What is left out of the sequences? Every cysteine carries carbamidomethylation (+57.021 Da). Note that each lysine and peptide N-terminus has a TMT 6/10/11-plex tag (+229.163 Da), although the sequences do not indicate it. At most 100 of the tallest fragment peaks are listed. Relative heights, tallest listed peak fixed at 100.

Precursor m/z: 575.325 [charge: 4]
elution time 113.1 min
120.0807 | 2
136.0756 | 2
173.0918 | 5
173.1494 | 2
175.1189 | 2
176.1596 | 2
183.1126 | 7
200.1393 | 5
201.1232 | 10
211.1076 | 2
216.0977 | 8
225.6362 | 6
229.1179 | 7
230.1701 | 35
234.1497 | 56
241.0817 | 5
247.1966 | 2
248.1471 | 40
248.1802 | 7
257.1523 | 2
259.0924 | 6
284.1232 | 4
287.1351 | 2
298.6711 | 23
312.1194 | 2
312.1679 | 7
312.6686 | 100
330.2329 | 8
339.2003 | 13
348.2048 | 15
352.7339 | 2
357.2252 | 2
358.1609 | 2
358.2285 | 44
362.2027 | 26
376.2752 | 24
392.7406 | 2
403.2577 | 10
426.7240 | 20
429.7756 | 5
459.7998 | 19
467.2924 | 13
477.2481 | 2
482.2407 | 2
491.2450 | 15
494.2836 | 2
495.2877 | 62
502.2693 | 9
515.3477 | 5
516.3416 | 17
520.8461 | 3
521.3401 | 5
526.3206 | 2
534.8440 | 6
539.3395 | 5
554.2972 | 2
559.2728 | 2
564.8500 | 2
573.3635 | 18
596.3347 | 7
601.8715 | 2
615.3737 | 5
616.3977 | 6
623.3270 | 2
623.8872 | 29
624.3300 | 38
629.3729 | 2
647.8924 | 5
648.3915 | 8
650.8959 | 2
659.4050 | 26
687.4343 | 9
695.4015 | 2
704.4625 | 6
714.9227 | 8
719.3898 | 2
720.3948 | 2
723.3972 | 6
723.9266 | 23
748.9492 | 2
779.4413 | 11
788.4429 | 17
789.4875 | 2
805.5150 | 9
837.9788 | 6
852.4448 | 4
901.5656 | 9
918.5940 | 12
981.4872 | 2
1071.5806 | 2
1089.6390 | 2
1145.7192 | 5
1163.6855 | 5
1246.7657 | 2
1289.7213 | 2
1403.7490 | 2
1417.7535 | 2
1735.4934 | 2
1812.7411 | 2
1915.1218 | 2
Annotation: {"int. AT": 173.0918, "int. EV-28": 201.1232, "int. EV-18": 211.1076, "int. TN": 216.0977, "int. EV": 229.1179, "intact tag": 230.1701, "int. EE-18": 241.0817, "b2^2": 248.1471, "int. EE": 259.0924, "int. ATN": 287.1351, "b3^2": 312.6686, "a1": 330.2329, "y4^2": 352.7339, "int. EVE": 358.1609, "b1": 358.2285, "b4^2": 362.2027, "y1": 376.2752, "y5^2": 403.2577, "b5^2": 426.7240, "y6^2": 459.7998, "a2": 467.2924, "b6-18^2": 482.2407, "b6^2": 491.2450, "b2": 495.2877, "y2-17": 515.3477, "y7^2": 516.3416, "y8-17^2": 564.8500, "y8^2": 573.3635, "a3": 596.3347, "y9-17^2": 615.3737, "y3-17": 616.3977, "y9^2": 623.8872, "b3": 624.3300, "y10-17^2": 650.8959, "y10^2": 659.4050, "y4-17": 687.4343, "a4": 695.4015, "y4": 704.4625, "y11-18^2": 714.9227, "b4": 723.3972, "y11^2": 723.9266, "y12-18^2": 779.4413, "y12^2": 788.4429, "y5": 805.5150, "y13^2": 837.9788, "b5": 852.4448, "y6-17": 901.5656, "y6": 918.5940, "b6": 981.4872, "y8": 1145.7192, "y9": 1246.7657}
Shortlist: {"QHEVEEATNILTATRK": "99%"}
Elemental formula: C93[13C]8H170N26[15N]2O32 | Protein: Arf-GAP with coiled-coil, ANK repeat and PH domain-containing protein 2 (ACAP2, Q15057) | Location: 149-164 | Neutral mass: 2297.271 Da | Stretches of unproven order: A13-R15

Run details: The analysed material came from Homo sapiens. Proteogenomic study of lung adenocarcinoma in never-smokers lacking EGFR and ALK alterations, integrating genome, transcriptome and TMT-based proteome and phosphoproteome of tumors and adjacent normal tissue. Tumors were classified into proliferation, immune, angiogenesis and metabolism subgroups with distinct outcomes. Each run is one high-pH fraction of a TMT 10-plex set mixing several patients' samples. Recorded for this sample: material: lung tissue; clinical group: never-smoker lung adenocarcinoma without EGFR or ALK alteration; extract: tryptic peptides, high-pH reversed-phase fraction, global proteome; fraction: 12. Peptides were generated by digestion with trypsin. Spectra from Q Exactive, fragmentation method HCD.